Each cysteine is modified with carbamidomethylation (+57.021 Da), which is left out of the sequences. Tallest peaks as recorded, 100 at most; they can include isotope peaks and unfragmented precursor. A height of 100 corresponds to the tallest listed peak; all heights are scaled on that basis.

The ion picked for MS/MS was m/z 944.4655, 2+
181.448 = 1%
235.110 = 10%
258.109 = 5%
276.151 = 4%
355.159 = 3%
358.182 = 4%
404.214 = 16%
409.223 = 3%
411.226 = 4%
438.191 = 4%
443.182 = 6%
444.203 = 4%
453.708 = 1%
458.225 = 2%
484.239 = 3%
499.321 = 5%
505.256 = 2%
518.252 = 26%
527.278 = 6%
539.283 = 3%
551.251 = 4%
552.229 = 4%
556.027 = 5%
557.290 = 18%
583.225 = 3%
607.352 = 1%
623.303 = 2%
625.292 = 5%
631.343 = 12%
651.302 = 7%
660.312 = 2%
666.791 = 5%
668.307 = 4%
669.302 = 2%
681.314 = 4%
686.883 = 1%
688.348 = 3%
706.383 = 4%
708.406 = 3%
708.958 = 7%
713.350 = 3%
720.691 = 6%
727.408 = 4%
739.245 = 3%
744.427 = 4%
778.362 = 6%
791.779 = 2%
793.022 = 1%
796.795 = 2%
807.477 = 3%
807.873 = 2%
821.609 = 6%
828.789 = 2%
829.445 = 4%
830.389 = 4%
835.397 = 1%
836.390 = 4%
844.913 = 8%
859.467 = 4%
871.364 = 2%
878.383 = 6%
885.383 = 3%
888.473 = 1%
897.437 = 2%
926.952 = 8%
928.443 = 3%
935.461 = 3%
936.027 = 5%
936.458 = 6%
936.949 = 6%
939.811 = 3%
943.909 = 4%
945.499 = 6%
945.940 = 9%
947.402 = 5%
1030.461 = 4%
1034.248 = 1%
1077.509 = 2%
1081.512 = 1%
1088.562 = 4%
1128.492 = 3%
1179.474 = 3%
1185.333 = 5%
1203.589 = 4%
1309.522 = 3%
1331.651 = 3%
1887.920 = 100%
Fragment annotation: y2+ (276.151), y3+ (404.214), y4+ (518.252), y5+ (631.343), y6+ (744.427), y7+ (859.467), y9+ (1088.562), y11+ (1331.651), b4+ (444.203), b5+ (557.290), y6-NH3+ (727.408), y14-H2O++ (835.397), b5-H2O+ (539.283), b6-NH3+ (669.302), p-H2O++ (935.461), p+ (1887.920), internal LENT (458.225)
Candidate: TVNELENTQDLLNQEK
Est. probability: 0.99
Alternatives: none in contention
PTMs: none; Chemical formula: C78H130N22O32; Mass error: -3.0 ppm; Cleavages seen: 9 of 15; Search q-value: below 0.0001; From protein: Myosin-1 (MYO1, P08964); Measured neutral mass: 1886.916 Da; Stretches of unproven order: T1-E4, E6-N7, T8-Q9, E15-K16

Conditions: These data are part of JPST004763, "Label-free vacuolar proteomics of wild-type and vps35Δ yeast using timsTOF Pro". Derived from Saccharomyces cerevisiae. Experimental condition: strain: BY4741; material: isolated vacuoles; genotype: vps35 deletion; time: stationary phase. The protein sample was treated with trypsin for digestion. The mass spectrometer was timsTOF Pro.